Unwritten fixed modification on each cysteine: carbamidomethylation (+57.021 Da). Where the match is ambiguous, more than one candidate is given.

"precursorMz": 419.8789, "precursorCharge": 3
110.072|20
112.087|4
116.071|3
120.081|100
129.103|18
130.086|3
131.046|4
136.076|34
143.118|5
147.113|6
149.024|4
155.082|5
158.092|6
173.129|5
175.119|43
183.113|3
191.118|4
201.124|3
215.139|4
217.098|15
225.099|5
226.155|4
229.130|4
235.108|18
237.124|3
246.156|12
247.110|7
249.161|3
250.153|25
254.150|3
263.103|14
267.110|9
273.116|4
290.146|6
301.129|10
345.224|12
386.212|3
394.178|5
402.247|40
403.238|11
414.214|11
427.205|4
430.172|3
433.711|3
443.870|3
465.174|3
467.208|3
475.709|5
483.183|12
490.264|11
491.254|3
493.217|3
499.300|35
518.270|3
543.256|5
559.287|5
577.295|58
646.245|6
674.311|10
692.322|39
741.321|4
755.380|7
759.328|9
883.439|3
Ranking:
  LYHETDPGVAR - 99%
Modifications: none
Calculated monoisotopic mass: 1256.6149 Da
Matched intensity: 39%
Backbone bonds with an ion: 7 of 10
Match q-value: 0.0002
Measured neutral mass: 1256.615 Da
Marked peaks: imm. H (110.07), imm. R-NH3 (112.09), imm. Y (136.08), y(1)-NH3 (158.09), y(1) (175.12), y(2)-NH3 (229.13), y(2) (246.16), a(2) (249.16), y(5) 2+ (250.15), PGV internal (254.15), y(3) (345.22), y(4) (402.25), b(3) (414.21), YHE internal (430.17), HETD internal (483.18), y(5) (499.30), b(4) (543.26), b(6)-H2O (741.32), b(6) (759.33)

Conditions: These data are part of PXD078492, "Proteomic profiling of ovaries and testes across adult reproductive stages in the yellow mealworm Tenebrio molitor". Sampled organism(s): Tenebrio molitor. Experimental condition: material: ovary; time: 1 days post-eclosion. Digest: trypsin. The fragmentation method was HCD, and the measurements were made on Q Exactive HF.